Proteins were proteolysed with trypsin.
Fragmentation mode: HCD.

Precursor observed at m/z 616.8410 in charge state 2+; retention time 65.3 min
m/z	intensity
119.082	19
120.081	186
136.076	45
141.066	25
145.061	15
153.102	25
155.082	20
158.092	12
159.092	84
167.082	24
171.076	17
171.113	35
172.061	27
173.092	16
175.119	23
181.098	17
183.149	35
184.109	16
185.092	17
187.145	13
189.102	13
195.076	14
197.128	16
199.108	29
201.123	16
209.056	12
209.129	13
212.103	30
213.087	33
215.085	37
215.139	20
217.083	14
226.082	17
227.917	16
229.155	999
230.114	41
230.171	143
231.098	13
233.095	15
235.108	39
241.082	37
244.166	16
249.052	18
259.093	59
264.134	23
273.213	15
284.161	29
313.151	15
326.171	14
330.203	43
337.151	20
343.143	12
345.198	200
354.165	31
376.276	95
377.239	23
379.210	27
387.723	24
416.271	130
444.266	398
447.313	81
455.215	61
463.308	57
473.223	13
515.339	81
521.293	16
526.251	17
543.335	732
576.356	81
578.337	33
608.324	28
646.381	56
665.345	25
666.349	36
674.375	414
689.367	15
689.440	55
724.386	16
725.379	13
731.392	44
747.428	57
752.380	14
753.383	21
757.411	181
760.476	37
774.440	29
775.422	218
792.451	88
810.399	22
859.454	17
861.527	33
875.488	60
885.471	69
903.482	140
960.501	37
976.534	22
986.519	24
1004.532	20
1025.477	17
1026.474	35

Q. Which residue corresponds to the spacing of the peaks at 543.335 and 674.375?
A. Difference 131.040, in line with methionine (M) (residue mass 131.040).

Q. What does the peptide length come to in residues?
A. 9 amino acid residues.

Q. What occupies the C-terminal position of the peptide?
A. L/I (leucine or isoleucine).

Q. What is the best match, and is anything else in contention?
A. (tmt)-DVVMTQTPL [99%]

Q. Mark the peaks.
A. {"y2": 229.155, "y3": 330.203, "b1": 345.198, "b2": 444.266, "b3": 543.335, "b4": 674.375, "b5": 775.422, "b6": 903.482, "b7": 1004.532, "b5-H2O": 757.411, "b6-H2O": 885.471, "b7-H2O": 986.519, "a2": 416.271, "a3": 515.339, "a4": 646.381, "a5": 747.428, "a6": 875.488, "a7": 976.534, "parent-NH3^2": 608.324, "internal-TP-CO": 171.113, "internal-TP-H2O": 181.098, "internal-TP": 199.108, "internal-TQ-H2O": 212.103, "internal-MT-H2O": 215.085, "internal-TQ": 230.114, "internal-MT": 233.095, "cleaved tag": 230.171}